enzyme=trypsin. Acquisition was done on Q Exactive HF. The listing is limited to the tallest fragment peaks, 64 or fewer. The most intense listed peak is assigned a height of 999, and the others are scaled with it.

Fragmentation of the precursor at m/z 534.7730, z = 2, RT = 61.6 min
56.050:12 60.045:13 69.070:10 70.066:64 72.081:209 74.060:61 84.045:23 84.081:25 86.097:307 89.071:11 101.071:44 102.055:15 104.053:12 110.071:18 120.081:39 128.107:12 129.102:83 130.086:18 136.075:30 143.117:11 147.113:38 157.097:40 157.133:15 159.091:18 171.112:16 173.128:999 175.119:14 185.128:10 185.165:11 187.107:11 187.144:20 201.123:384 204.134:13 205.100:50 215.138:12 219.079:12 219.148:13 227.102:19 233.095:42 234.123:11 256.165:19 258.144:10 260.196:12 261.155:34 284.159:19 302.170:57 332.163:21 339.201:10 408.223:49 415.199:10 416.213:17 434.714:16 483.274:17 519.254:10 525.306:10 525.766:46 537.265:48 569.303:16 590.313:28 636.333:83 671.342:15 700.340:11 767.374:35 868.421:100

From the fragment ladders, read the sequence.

The precursor appears at m/z 534.7730 with charge 2+; its neutral mass is 1067.531 Da.

We read the y series from the C-terminus, starting from water plus a proton (19.018):
y1 147.113: +128.095 = K
y2 204.134: +57.021 = G
y3 261.155: +57.021 = G
y4 408.223: +147.068 = F
y5 537.265: +129.042 = E
y6 636.333: +99.068 = V
y7 767.374: +131.041 = M
y8 868.421: +101.047 = T
From the end of the y ladder to the whole peptide (MH+): 200.12 = tentatively L/I + S, or T + V, order unknown

b ladder as read from the N-terminus, with a proton (1.007) as the base:
b2 201.123: +200.116 = tentatively L/I + S, or T + V, order unknown
b3 302.170: +101.047 = T

Reading, N- to C-terminus: (200.116 Da)TMVEFGGK (unresolved stretches are given as masses).

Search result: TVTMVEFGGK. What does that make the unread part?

Gap 200.116 -> TV (200.116)
Its calculated mass is 1067.532 Da, and the precursor gives 1067.531.

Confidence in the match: 0.99
Explained peaks:
- 173.128: a2+
- 201.123: b2+
- 72.081: immonium V
- 868.421: y8+
- 129.102: y1-H2O+
- 636.333: y6+
- 74.060: a1+
- 302.170: b3+
- 205.100: int TM-CO
- 408.223: y4+
- 537.265: y5+
- 525.766: prec-H2O++
- 233.095: int TM
- 120.081: immonium F
- 147.113: y1+
- 767.374: y7+
- 261.155: y3+
- 84.081: immonium K-NH3
- 84.045: immonium E-H2O
- 332.163: int VTM
- 284.159: b3-H2O+
- 130.086: y1-NH3+
- 434.714: y8++
- 102.055: immonium E
- 204.134: y2+
- 104.053: immonium M
- 187.107: y2-NH3+
- 415.199: b4-H2O+
- 519.254: y5-H2O+